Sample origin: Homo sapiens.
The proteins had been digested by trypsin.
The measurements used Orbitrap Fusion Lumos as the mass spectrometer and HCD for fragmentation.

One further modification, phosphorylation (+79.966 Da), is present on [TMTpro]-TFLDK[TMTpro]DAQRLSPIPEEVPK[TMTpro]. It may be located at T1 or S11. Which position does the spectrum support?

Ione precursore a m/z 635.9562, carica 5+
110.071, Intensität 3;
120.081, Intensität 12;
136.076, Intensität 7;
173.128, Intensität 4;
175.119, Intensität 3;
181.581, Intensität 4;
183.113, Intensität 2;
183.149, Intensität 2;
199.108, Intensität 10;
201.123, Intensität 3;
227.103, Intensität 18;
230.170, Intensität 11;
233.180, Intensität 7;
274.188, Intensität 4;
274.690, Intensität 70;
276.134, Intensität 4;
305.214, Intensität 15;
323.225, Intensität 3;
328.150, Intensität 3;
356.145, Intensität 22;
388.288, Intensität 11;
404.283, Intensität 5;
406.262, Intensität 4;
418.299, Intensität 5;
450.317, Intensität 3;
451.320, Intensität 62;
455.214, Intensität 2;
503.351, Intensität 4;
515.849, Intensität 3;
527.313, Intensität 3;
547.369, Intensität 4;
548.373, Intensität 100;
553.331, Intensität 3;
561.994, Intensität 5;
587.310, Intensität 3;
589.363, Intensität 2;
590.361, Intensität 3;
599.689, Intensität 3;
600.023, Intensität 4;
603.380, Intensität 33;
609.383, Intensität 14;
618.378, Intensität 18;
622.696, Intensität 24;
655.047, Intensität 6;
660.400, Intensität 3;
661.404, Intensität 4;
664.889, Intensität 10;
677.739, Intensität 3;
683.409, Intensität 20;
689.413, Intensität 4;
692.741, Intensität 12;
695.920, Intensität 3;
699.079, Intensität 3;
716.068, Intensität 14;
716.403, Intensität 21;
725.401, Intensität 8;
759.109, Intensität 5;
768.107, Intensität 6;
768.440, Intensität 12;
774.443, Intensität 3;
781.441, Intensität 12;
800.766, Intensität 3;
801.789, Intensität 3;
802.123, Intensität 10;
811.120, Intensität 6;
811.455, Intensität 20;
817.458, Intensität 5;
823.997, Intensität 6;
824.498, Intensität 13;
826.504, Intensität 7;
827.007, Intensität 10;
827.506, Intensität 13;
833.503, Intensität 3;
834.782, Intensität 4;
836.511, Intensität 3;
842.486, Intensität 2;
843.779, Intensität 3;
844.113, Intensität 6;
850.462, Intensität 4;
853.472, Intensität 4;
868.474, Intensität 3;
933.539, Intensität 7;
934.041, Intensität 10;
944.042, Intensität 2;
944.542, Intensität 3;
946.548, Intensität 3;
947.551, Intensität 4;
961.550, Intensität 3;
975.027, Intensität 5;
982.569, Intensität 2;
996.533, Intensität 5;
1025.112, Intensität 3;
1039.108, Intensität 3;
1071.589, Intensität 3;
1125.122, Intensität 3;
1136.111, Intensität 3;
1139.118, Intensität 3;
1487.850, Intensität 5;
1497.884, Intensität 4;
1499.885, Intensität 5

The fragment evidence, b9+++ at 561.994, b6++ at 664.889 and b4 at 781.441, agrees with S11 but not with T1. Modified at S11: [TMTpro]-TFLDK[TMTpro]DAQRLS[Phospho]PIPEEVPK[TMTpro].

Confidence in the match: 0.99
Matched peaks: 451.320 = y1, 548.373 = y2, 274.690 = y2++, 406.262 = b1, 553.331 = b2, 781.441 = b4, 664.889 = b6++, 842.486 = b9++, 561.994 = b9+++, 599.689 = b10+++, 725.401 = b13+++, 800.766 = b15+++, 843.779 = b16+++, 933.539 = b11-H3PO4++, 356.145 = internal PEE, 455.214 = internal PEEV, 120.081 = imm. F, 305.214 = cleaved tag, 600.023 = b10+++ 13C, 844.113 = b16+++ 13C, 934.041 = b11-H3PO4++ 13C